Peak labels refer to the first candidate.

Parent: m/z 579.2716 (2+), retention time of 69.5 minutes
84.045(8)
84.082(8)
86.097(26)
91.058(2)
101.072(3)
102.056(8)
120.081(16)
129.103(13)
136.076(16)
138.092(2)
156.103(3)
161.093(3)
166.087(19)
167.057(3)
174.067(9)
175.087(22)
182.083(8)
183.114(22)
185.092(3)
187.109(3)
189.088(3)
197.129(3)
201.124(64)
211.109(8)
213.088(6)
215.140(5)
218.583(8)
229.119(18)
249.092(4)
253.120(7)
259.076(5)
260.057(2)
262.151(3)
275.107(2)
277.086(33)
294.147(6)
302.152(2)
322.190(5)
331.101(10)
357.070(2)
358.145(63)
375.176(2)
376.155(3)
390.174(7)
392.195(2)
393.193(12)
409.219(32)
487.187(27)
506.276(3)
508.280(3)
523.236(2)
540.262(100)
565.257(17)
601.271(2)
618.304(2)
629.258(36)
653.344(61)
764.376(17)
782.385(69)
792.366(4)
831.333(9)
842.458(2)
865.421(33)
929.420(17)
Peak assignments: 84.045 -> Imm-E-18 | 86.097 -> Imm-L/I | 102.056 -> a1 | 120.081 -> Imm-F | 166.087 -> y1 | 201.124 -> a2 | 211.109 -> b2-18 | 229.119 -> b2 | 249.092 -> internal M[+15.9949]E-28 | 259.076 -> internal M[+15.9949]E-18 | 277.086 -> internal M[+15.9949]E | 322.190 -> y2 | 358.145 -> b3-18 | 376.155 -> b3 | 392.195 -> y3-17 | 409.219 -> y3 | 487.187 -> b4-18 | 523.236 -> y4-17 | 540.262 -> y4 | 653.344 -> y5 | 764.376 -> y6-18 | 782.385 -> y6 | 865.421 -> y7-64 | 929.420 -> y7
Plausible peptides:
#1 EVM[+15.9949]EIMSRF 99%
Mods: oxidation on M3 | Calculated monoisotopic mass: 1156.5257 Da | Share of listed intensity explained: 70% | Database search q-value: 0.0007 | Taxon: Homo sapiens | Precursor neutral mass: 1156.529 Da | Stretches of unproven order: E1-V2

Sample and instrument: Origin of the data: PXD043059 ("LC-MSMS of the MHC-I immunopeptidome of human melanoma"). The sample is from Homo sapiens. Recorded for this sample: extract: MHC class I immunoprecipitated peptides. The workflow contained no protease digestion step. For these measurements the instrument was orbitrap.